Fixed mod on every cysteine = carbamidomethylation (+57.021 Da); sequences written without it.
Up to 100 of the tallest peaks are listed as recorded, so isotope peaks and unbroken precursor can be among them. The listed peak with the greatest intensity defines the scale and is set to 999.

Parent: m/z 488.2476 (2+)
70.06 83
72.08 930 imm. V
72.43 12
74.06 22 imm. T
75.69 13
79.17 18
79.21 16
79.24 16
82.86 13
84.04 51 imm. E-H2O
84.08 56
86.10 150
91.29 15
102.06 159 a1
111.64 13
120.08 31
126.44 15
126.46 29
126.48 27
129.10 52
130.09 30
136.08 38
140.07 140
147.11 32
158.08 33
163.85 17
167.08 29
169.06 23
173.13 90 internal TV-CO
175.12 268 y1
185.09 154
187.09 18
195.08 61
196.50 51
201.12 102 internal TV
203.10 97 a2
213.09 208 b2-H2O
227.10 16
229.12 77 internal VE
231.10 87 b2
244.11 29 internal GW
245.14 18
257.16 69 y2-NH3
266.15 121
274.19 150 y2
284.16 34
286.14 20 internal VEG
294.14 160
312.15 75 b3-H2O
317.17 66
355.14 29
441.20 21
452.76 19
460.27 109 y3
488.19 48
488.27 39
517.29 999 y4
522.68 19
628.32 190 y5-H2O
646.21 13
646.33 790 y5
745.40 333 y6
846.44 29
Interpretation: ETVEGWVR
Estimated probability: 99%
Chemical formula: C43H66N12O14
Mass error: -1.5 ppm
Intensity explained: 73%
Bond coverage: 6 of 7
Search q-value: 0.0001
Protein: MICOS complex subunit (SMACR_04959, A0A8S9A5P9)
Protein positions: 270-277
Taxon: Sordaria macrospora
Neutral mass: 974.481 Da

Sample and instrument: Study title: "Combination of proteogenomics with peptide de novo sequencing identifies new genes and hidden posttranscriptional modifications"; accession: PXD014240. This sample is of Sordaria macrospora origin. The sample: strain: R19027 (wild type); genotype: wild type; genome: PRJNA391581; material: mycelium; time: 7 days; medium: BMM liquid medium; method: trypsin digestion, pH 8. Proteolysis was carried out with trypsin.